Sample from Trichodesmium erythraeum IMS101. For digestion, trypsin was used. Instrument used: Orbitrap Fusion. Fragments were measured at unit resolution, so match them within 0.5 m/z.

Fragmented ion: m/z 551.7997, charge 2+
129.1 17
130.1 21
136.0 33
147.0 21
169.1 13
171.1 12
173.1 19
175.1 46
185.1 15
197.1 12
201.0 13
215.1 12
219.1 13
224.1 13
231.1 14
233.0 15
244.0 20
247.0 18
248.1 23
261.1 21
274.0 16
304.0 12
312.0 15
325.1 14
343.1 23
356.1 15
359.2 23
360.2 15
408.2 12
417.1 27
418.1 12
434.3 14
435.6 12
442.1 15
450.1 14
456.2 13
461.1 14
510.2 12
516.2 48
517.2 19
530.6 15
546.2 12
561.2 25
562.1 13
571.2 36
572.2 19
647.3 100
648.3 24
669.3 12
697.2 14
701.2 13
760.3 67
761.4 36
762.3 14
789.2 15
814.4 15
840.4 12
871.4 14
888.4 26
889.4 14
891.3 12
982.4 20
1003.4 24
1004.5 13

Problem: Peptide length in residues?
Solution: Length: 9 residues.

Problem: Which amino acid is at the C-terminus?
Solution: R, that is, arginine.

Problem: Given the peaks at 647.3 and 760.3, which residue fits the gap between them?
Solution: Subtraction gives 113.0, which matches the residue mass of leucine or isoleucine (L/I) (113.1).

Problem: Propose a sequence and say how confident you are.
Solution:
  VDQLMVIER 0.99

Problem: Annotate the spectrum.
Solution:
ion	m/z
y5	647.3
y6	760.3
y4	516.2
y1	175.1
y6 13C	761.4
y3	417.1
y7	888.4
y5 13C	648.3
y8	1003.4
b3	343.1
y4 13C	517.2
y7-NH3	871.4
y7 13C	889.4
b3-H2O	325.1
b4	456.2
y8 13C	1004.5
y2	304.0
b2-H2O	197.1
b2	215.1